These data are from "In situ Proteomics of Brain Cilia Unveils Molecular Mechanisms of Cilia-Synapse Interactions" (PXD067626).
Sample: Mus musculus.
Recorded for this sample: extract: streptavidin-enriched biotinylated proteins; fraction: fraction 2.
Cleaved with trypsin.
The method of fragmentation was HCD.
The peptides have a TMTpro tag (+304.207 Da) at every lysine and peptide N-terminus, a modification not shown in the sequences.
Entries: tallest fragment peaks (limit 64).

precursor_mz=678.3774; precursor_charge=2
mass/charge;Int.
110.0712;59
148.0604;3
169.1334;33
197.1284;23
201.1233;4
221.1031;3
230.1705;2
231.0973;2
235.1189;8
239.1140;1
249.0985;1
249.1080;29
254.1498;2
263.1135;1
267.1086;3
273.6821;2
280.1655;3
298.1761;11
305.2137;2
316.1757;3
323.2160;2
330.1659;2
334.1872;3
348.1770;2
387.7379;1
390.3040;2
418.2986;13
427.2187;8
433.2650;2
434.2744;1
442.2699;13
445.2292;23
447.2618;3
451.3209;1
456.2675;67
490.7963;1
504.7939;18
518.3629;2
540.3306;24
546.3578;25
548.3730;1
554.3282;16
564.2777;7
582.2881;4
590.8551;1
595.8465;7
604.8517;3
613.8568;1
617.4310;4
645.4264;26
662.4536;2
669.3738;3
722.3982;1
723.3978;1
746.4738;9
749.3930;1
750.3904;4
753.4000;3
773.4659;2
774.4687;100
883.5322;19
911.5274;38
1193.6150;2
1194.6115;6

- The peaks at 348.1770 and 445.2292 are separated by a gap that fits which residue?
  The gap comes to 97.0522. The residue that fits is proline (P), residue mass 97.0528.

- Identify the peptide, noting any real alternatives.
  1. LQVEHPVTE: near certain

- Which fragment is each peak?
  148.0604 -> y1; 249.1080 -> y2; 348.1770 -> y3; 445.2292 -> y4; 582.2881 -> y5; 418.2986 -> b1; 546.3578 -> b2; 645.4264 -> b3; 774.4687 -> b4; 911.5274 -> b5; 456.2675 -> b5^2; 504.7939 -> b6^2; 554.3282 -> b7^2; 604.8517 -> b8^2; 231.0973 -> y2-H2O; 330.1659 -> y3-H2O; 427.2187 -> y4-H2O; 564.2777 -> y5-H2O; 447.2618 -> b5-H2O^2; 595.8465 -> b8-H2O^2; 390.3040 -> a1; 518.3629 -> a2; 617.4310 -> a3; 746.4738 -> a4; 883.5322 -> a5; 669.3738 -> precursor-H2O^2; 169.1334 -> internal PV-CO; 197.1284 -> internal PV; 201.1233 -> internal VT; 235.1189 -> internal HP; 239.1140 -> internal EH-CO; 249.0985 -> internal EH-H2O; 267.1086 -> internal EH; 280.1655 -> internal PVT-H2O; 298.1761 -> internal PVT; 334.1872 -> internal HPV; 110.0712 -> imm(H); 305.2137 -> whole tag

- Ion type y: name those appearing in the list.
  y1, y2, y3, y4 and y5.

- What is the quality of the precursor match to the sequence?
  m/z (calc) = 678.3781; error = -1.1 ppm.